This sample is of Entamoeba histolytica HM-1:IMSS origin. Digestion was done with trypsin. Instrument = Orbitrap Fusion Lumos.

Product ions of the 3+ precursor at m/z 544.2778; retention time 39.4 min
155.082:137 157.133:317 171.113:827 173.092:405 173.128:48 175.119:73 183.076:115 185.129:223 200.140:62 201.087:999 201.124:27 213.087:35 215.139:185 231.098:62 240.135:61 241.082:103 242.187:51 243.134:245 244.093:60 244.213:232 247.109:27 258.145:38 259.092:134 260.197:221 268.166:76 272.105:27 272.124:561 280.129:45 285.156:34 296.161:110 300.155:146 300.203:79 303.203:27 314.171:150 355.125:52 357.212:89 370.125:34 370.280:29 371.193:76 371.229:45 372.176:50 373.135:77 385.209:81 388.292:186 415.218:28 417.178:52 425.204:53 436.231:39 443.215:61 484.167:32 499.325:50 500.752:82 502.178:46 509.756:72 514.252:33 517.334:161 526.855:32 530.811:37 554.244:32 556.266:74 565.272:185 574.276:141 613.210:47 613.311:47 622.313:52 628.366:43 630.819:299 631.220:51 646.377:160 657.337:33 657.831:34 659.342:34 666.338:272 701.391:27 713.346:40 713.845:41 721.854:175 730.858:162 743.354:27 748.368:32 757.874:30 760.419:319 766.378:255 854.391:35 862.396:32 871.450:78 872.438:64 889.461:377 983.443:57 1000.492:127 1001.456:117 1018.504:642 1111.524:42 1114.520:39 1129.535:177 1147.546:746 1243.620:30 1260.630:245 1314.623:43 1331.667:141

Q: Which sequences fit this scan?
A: VAEALEEENEEKLK
Certainty: 0.99
Alternatives: -

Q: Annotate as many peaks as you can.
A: 157.133 = internal AL-CO | 171.113 = b2+ | 173.092 = internal AE-CO | 183.076 = internal AE-H2O | 185.129 = internal AL | 201.087 = internal AE | 215.139 = internal LE-CO | 231.098 = internal EE-CO | 240.135 = internal EK-H2O | 241.082 = internal EE-H2O | 242.187 = y2-H2O+ | 243.134 = internal LE | 244.093 = internal EN | 258.145 = internal EK | 259.092 = internal EE | 260.197 = y2+ | 272.124 = internal AEA | 296.161 = internal EAL-H2O | 300.155 = b3+ | 314.171 = internal EAL | 355.125 = internal EEN-H2O | 370.280 = y3-H2O+ | 371.193 = b4+ | 371.229 = internal EKL | 372.176 = internal LEE | 373.135 = internal EEN | 385.209 = internal AEAL | 388.292 = y3+ | 436.231 = y7-H2O++ | 443.215 = internal EALE | 499.325 = y4-H2O+ | 500.752 = y8-H2O++ | 502.178 = internal EEEN | 509.756 = y8++ | 517.334 = y4+ | 565.272 = y9-H2O++ | 574.276 = y9++ | 628.366 = y5-H2O+ | 630.819 = y10++ | 646.377 = y5+ | 657.337 = y11-H2O++ | 666.338 = y11++ | 721.854 = y12-H2O++ | 730.858 = y12++ | 760.419 = y6+ | 766.378 = y13++ | 871.450 = y7-H2O+ | 872.438 = y7-NH3+ | 889.461 = y7+ | 1000.492 = y8-H2O+ | 1018.504 = y8+ | 1129.535 = y9-H2O+ | 1147.546 = y9+ | 1260.630 = y10+ | 1331.667 = y11+